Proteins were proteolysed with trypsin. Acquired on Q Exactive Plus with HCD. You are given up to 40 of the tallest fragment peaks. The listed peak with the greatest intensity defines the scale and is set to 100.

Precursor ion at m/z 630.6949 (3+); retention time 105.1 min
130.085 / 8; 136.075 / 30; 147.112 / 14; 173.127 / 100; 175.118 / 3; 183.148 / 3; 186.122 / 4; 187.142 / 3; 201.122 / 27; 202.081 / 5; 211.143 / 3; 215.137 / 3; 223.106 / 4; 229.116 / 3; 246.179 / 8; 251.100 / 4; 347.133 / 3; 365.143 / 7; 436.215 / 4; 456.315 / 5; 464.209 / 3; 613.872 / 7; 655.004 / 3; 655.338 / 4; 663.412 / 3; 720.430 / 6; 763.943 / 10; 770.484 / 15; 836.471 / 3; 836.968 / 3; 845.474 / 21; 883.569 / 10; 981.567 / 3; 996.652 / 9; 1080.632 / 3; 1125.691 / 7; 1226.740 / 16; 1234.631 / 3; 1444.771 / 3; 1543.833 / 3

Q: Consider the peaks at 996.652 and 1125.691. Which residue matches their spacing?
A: The difference is 129.039, which corresponds to glutamate (E), residue mass 129.043.

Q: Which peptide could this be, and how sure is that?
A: TVYSNVTELIGRTPLVK
Reliability: 0.99

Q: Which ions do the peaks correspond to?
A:
130.09  y1-NH3
136.08  Imm-Y
147.11  y1
173.13  a2
183.15  int(PL-CO)
201.12  b2
202.08  int(SN)
211.14  int(PL)
223.11  int(YS-CO)
246.18  y2
251.10  int(YS)
347.13  int(YSN-H2O)
365.14  int(YSN)
456.32  y4
464.21  int(VYSN)
613.87  y11(2+)
663.41  y12(2+)
720.43  y13(2+)
763.94  y14(2+)
770.48  y7
836.47  y15-H2O(2+)
836.97  y15-NH3(2+)
845.47  y15(2+)
883.57  y8
996.65  y9
1125.69  y10
1226.74  y11

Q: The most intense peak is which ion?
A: The signal at m/z 173.127 corresponds to a2, namely the first 2 residues (TV), charge 1+, minus CO.